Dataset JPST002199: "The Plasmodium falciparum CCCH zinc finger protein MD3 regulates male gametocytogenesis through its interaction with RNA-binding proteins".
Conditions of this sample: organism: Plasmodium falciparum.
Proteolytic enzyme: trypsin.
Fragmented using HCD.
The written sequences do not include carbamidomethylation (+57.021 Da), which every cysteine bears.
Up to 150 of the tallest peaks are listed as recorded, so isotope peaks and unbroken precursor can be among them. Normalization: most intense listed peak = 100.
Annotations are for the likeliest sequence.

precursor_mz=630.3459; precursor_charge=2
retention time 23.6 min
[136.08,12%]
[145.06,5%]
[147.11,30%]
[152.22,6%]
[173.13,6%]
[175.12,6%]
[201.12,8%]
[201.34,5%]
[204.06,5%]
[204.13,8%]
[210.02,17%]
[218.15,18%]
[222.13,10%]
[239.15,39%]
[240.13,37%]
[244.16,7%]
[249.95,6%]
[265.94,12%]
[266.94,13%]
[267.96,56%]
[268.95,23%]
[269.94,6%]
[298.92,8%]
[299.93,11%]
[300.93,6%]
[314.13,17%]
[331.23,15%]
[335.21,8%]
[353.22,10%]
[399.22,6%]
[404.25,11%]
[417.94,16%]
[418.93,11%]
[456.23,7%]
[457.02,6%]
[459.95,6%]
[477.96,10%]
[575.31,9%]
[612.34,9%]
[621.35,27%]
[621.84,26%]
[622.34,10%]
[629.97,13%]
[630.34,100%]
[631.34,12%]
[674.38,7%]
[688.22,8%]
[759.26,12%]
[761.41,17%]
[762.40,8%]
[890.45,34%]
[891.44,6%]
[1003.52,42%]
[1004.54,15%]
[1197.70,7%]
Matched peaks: y1 at 147.11, y2-NH3 at 201.12, y2 at 218.15, b2-H2O at 239.15, b2-NH3 at 240.13, y3 at 331.23, b3-NH3 at 353.22, b8-H2O++ at 456.23, y5 at 575.31, p-H2O++ at 621.35, p++ at 630.34, y6 at 674.38, y7 at 761.41, y8 at 890.45, y8 M+1 at 891.44, y9 at 1003.52
Candidate: QKIESVEDLAK [high]
Formula: C54H94N14O20
Theoretical neutral mass: 1258.6769 Da
Error: +0.3 ppm
Intensity explained: 48%
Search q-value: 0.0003
Observed mass: 1258.677 Da
Order not fixed by the main ion series: Q1-K2, E7-D8